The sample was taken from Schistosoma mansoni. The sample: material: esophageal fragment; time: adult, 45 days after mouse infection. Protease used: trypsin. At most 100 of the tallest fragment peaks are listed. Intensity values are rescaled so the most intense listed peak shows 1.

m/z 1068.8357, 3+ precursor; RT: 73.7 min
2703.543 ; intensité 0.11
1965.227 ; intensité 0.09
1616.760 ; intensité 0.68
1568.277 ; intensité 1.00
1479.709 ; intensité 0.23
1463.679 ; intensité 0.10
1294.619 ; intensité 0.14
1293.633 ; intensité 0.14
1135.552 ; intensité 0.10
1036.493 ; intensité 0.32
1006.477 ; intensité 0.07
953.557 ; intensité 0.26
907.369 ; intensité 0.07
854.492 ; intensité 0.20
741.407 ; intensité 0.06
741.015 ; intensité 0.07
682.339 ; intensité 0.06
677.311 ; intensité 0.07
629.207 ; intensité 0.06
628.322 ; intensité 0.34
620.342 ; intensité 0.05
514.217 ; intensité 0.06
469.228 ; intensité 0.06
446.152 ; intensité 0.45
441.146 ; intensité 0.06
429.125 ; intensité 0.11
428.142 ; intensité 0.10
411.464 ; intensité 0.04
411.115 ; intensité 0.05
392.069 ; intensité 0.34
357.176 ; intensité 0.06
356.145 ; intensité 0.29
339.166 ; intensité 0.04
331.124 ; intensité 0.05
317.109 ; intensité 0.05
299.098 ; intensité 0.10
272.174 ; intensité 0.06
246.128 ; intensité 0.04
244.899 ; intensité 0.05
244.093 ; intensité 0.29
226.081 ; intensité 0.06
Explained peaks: {"y5": 620.342, "y9": 1036.493, "y10 +V": 1135.552, "y12 +SA": 1293.633, "y13 +W": 1479.709, "y14 +H": 1616.760, "b3 +DSN": 317.109, "b4 +E": 446.152, "b8": 907.369, "b3-18": 299.098, "b4-18": 428.142, "b4-17": 429.125, "SNE internal": 331.124, "NEI-18 internal": 339.166, "PEE internal": 356.145, "NEI internal": 357.176, "PEEI internal": 469.228, "PEEINV internal": 682.339}
Best match: DSNEISNFPEEINVHWSAVAESESC(+57.02)LLK
Confidence: good
Calculated mass: 3203.4717 Da
Precursor error: +4.2 ppm
Bonds covered: 9 of 27
Observed mass: 3203.485 Da
Order not fixed by the main ion series: D1-N3, I5-F8, P9-V14, S17-A18, A20-E23, S24-K28